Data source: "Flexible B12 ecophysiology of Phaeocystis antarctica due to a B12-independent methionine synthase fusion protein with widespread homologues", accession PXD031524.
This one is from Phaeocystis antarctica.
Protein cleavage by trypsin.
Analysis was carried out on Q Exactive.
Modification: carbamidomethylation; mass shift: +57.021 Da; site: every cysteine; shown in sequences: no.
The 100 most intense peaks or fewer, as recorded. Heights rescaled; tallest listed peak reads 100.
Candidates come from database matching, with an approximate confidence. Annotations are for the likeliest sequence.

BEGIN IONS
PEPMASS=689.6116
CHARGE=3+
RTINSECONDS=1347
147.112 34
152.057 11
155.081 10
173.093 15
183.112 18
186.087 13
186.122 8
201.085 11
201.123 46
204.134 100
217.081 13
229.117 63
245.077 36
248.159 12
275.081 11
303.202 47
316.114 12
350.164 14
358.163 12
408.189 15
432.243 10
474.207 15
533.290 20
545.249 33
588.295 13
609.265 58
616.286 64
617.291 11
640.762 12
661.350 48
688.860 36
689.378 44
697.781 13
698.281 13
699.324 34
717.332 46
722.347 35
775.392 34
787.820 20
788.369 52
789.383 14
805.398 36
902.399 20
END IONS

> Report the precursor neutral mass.
2065.813 Da, calculated as (m/z − 1.00728) × 3.

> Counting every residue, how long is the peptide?
Length: 17 residues.

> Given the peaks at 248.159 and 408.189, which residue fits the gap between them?
The peaks are 160.030 apart, matching cysteine (C) with carbamidomethylation with residue mass 160.031.

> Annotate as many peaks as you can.
mz,ion
147.112,y1
248.159,y2
408.189,y3
609.265,y5
722.347,y6
640.762,y10^2
697.781,y11^2
229.117,b2
358.163,b3
201.123,a2
316.114,internal DEA
698.281,y11^2 M+1

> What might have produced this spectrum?
LDEAEDNM(ox)NCHLSNCTK
Probability correct: 99%
Alternative assignments: -

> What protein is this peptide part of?
Small nuclear ribonucleoprotein Sm D3 (PANT1444_LOCUS21722, A0A7S0I635), residues 65 to 81.

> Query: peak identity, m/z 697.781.
At m/z 697.781: y11^2, corresponding to the last 11 residues (NMNCHLSNCTK), charge 2+.

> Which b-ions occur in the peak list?
b2 and b3.